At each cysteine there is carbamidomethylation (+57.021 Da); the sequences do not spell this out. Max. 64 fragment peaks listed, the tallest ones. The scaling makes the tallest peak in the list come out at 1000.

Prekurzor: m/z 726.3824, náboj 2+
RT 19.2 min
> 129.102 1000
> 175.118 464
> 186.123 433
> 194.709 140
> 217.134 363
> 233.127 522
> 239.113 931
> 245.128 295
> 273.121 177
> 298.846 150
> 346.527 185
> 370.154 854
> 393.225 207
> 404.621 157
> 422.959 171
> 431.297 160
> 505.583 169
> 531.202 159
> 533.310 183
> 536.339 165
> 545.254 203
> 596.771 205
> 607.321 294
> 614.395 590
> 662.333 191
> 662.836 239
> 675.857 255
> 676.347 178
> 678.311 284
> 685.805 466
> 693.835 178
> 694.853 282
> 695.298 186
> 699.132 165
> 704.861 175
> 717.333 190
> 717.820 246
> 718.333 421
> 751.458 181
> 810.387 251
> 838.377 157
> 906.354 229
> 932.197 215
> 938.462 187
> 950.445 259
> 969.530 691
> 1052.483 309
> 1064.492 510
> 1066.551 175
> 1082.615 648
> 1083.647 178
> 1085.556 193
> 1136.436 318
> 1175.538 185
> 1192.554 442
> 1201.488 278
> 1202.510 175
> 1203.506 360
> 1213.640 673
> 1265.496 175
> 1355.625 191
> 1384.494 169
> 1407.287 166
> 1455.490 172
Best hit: THMISMHPITRK
Conf.: high
Chemical formula: C62H106N20O16S2
Calculated monoisotopic mass: 1450.7537 Da
Intensity explained: 33%
Bonds covered: 6 of 11
Neutral mass: 1450.750 Da
Order not shown by the fragments: S5-M6, P8-K12
Ions assigned:
> 129.102 1000 [y1-H2O]
> 175.118 464 [n/a]
> 186.123 433 [n/a]
> 194.709 140 [n/a]
> 217.134 363 [n/a]
> 233.127 522 [n/a]
> 239.113 931 [b2]
> 245.128 295 [n/a]
> 273.121 177 [n/a]
> 298.846 150 [n/a]
> 346.527 185 [n/a]
> 370.154 854 [b3]
> 393.225 207 [n/a]
> 404.621 157 [n/a]
> 422.959 171 [n/a]
> 431.297 160 [n/a]
> 505.583 169 [n/a]
> 531.202 159 [n/a]
> 533.310 183 [n/a]
> 536.339 165 [n/a]
> 545.254 203 [n/a]
> 596.771 205 [n/a]
> 607.321 294 [y10^2+]
> 614.395 590 [y5]
> 662.333 191 [n/a]
> 662.836 239 [n/a]
> 675.857 255 [y11^2+]
> 676.347 178 [n/a]
> 678.311 284 [n/a]
> 685.805 466 [n/a]
> 693.835 178 [n/a]
> 694.853 282 [n/a]
> 695.298 186 [n/a]
> 699.132 165 [n/a]
> 704.861 175 [n/a]
> 717.333 190 [n/a]
> 717.820 246 [n/a]
> 718.333 421 [n/a]
> 751.458 181 [y6]
> 810.387 251 [n/a]
> 838.377 157 [b7]
> 906.354 229 [n/a]
> 932.197 215 [n/a]
> 938.462 187 [n/a]
> 950.445 259 [n/a]
> 969.530 691 [y8]
> 1052.483 309 [n/a]
> 1064.492 510 [n/a]
> 1066.551 175 [n/a]
> 1082.615 648 [y9]
> 1083.647 178 [n/a]
> 1085.556 193 [n/a]
> 1136.436 318 [n/a]
> 1175.538 185 [n/a]
> 1192.554 442 [n/a]
> 1201.488 278 [n/a]
> 1202.510 175 [n/a]
> 1203.506 360 [n/a]
> 1213.640 673 [y10]
> 1265.496 175 [n/a]
> 1355.625 191 [n/a]
> 1384.494 169 [n/a]
> 1407.287 166 [n/a]
> 1455.490 172 [n/a]

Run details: Sample details: run type: standard. Fragmentation | HCD. The peptides are synthetic standards.